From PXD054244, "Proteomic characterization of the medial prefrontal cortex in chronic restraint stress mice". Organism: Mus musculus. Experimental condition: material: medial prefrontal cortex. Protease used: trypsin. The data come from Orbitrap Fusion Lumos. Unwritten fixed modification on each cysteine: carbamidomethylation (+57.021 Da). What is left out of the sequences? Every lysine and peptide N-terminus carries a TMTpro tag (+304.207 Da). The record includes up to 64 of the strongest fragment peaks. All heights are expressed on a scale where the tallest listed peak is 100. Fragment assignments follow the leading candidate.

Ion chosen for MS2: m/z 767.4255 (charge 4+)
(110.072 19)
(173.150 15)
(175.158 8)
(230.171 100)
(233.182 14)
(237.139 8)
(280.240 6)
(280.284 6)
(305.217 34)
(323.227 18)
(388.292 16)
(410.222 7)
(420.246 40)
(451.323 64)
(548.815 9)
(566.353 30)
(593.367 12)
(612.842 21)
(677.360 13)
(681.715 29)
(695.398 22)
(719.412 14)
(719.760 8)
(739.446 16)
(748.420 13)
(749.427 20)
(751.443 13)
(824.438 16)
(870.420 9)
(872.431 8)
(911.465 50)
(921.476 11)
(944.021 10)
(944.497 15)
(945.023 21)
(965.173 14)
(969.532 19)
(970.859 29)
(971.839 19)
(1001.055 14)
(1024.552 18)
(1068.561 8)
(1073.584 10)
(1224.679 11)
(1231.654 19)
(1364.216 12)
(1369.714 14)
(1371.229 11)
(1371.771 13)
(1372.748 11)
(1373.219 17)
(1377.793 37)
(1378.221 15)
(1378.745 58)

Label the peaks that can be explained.
305.22 (intact tag); 420.25 (b1); 451.32 (y1); 566.35 (y2); 612.84 (b6^2); 681.72 (b10^3); 695.40 (y3); 719.41 (b11^3); 748.42 (b12^3); 824.44 (y4); 911.47 (y5); 1024.55 (y6); 1224.68 (b6)

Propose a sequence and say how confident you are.
DAGEKDKEQELSEEDK
Conf.: 99%
Other contenders: -

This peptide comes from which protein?
26S proteasome non-ATPase regulatory subunit 2 (Psmd2, Q8VDM4), residues 35 to 50.

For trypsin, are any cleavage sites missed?
The missed-cleavage count is 2, with no cut after K5 and K7.

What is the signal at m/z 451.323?
That's y1 at m/z 451.323, in other words the last residue (K), charge 1+.